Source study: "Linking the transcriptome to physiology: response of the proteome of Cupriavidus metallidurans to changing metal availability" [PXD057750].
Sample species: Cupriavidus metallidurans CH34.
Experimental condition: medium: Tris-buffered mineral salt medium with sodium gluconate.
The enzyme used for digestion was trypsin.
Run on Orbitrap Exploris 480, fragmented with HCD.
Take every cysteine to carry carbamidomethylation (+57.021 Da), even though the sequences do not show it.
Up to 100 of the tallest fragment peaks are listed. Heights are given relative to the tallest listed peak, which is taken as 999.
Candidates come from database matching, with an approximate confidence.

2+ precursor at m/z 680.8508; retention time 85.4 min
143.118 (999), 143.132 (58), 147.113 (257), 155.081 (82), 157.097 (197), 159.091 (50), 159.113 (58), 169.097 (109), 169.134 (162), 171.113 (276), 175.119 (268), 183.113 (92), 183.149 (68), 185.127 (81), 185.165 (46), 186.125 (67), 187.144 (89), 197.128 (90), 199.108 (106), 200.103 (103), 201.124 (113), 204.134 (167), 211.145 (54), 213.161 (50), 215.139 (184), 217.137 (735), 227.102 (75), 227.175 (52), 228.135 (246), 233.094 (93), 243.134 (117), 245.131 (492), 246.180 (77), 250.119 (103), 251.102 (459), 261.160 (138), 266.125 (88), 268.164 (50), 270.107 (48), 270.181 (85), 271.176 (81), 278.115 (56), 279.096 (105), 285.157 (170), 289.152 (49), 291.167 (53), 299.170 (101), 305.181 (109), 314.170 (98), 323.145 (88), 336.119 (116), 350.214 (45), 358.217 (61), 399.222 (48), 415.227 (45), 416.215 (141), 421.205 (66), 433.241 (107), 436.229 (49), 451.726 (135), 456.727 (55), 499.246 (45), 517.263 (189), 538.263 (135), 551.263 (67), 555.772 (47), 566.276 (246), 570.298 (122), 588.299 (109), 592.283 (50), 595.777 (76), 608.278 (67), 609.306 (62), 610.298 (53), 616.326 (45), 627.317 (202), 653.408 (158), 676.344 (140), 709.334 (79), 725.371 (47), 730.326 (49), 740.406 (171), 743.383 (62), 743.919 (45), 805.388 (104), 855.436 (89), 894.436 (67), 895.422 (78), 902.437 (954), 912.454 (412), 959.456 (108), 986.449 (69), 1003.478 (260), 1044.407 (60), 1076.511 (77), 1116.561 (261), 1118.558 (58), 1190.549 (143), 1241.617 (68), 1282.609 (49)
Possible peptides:
1) MLLTPEQEMIR - 99%
Intensity explained: 26% | Cleavages seen: 6 of 10 | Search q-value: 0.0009 | Measured neutral mass: 1359.687 Da
Fragment annotation: 175.119 [y1] | 676.344 [y5] | 805.388 [y6] | 902.437 [y7] | 451.726 [y7^2] | 1003.478 [y8] | 1116.561 [y9] | 245.131 [b2] | 358.217 [b3] | 271.176 [y2-NH3] | 986.449 [y8-NH3] | 217.137 [a2]
Apparently also in the isolation window: IEAVVVYNSNPVAVAPESGK [z=3] - 147.113 [y1] | 204.134 [y2] | 243.134 [b2] | 291.167 [y3] | 314.170 [b3] | 517.263 [y5] | 588.299 [y6]